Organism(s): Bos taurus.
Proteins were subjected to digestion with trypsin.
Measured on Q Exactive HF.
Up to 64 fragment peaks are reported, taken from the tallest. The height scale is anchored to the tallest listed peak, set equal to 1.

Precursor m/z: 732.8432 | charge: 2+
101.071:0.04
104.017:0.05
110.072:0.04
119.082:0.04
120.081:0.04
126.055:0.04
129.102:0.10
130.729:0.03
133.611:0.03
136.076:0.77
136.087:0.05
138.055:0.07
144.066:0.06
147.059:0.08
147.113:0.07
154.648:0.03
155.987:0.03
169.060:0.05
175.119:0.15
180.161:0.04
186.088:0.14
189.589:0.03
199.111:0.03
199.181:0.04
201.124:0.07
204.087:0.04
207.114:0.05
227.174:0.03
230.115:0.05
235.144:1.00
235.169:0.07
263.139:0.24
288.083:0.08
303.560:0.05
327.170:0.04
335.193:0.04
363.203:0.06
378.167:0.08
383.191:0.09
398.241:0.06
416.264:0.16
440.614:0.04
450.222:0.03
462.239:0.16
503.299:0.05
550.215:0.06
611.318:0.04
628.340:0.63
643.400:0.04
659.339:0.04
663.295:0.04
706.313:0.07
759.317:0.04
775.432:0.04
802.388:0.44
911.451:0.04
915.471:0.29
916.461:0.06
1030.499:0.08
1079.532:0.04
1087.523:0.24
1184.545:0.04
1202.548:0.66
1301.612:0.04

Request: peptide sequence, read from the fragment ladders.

The precursor's neutral mass is 1463.672 Da, given m/z 732.8432 and charge 2+.

y series | from C-terminus | start H2O + H+ (19.018):
y1 175.119: +156.101 = R
y3 416.264: +241.145 = a gap, perhaps L/I + Q
y5 628.340: +212.076 = a gap, perhaps D + P
y6 802.388: +174.048 = C(+71.04)
y7 915.471: +113.083 = L/I
y8 1030.499: +115.028 = D
y9 1087.523: +57.024 = G
y10 1202.548: +115.025 = D
y11 1301.612: +99.064 = V
What remains between the final y ion and the whole peptide (MH+)? 163.07 = Y

Reading the b ions from the N-terminus, with a proton (1.007) as the start:
b2 263.139: +262.132 = a gap, perhaps V + Y
b3 378.167: +115.028 = D
b5 550.215: +172.048 = a gap, perhaps D + G
b6 663.295: +113.080 = L/I

That gives YVDGDLC[+71.0371]<212.076><241.145>R; these steps do not settle the rest. I and L are not distinguished.

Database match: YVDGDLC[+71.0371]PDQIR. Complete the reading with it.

- PD: calculated 212.080, observed 212.076
- QI: calculated 241.143, observed 241.145
Calculated mass 1463.671 Da; observed 1463.672 Da.

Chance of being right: 99%
Peak identities: {"a2": 235.144, "immonium Y": 136.076, "y10": 1202.548, "y5": 628.340, "y6": 802.388, "y7": 915.471, "b2": 263.139, "y9": 1087.523, "y3": 416.264, "y1": 175.119, "b3": 378.167, "DGD internal": 288.083, "y8": 1030.499, "b5": 550.215, "b6": 663.295, "y10-H2O": 1184.545, "immonium Q": 101.071, "y11": 1301.612, "y5-NH3": 611.318}